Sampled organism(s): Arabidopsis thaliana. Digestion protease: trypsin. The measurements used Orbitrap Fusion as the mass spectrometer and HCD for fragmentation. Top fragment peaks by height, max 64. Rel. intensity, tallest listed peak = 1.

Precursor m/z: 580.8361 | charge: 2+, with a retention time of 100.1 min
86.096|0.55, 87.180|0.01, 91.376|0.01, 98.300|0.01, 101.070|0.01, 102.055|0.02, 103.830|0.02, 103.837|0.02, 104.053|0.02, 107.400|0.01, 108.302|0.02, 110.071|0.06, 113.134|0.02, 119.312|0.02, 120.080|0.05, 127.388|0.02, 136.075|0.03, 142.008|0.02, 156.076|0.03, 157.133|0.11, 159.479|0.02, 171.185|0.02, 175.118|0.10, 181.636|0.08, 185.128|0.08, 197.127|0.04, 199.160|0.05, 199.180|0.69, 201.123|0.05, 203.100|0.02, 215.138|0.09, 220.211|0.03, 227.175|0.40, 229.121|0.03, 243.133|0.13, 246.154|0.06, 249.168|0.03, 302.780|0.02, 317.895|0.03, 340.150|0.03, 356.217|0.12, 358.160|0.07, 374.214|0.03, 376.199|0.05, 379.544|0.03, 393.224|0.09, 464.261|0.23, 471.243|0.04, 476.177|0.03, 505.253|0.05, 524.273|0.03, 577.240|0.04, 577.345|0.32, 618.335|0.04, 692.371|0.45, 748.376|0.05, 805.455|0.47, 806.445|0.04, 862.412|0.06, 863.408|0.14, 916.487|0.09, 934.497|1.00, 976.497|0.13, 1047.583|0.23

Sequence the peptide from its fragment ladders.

Given a precursor m/z of 580.8361 and a charge of 2+, the neutral mass equals 1159.658 Da.

From the C-terminus, the y series, with water plus one proton (19.018) as its origin:
y1 175.118: +156.100 = R
y2 246.154: +71.036 = A
y3 393.224: +147.070 = F
y4 464.261: +71.037 = A
y5 577.345: +113.084 = L/I
y6 692.371: +115.026 = D
y7 805.455: +113.084 = L/I
y8 934.497: +129.042 = E
y9 1047.583: +113.086 = L/I
The whole peptide (MH+) lies 113.08 above the last y ion, matching L/I

Starting from a proton (1.007), the b series reads from the N-terminus:
b2 227.175: +226.168 = a gap consistent with L/I + L/I
b3 356.217: +129.042 = E

Spectrum assigned to ILELDIAFAR (calc. 1159.660 Da). The steps do not tell L from I, so the letters chosen there are not shown by the ladders.

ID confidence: 99%
Peak labels: 175.118 (y1) | 246.154 (y2) | 393.224 (y3) | 464.261 (y4) | 577.345 (y5) | 692.371 (y6) | 805.455 (y7) | 934.497 (y8) | 1047.583 (y9) | 227.175 (b2) | 356.217 (b3) | 376.199 (y3-NH3) | 916.487 (y8-H2O) | 199.180 (a2) | 157.133 (internal IA-CO) | 185.128 (internal IA) | 215.138 (internal LE-CO) | 243.133 (internal LE) | 340.150 (internal ELD-H2O) | 358.160 (internal ELD) | 471.243 (internal LELD) | 86.096 (immonium L/I) | 102.055 (immonium E) | 120.080 (immonium F)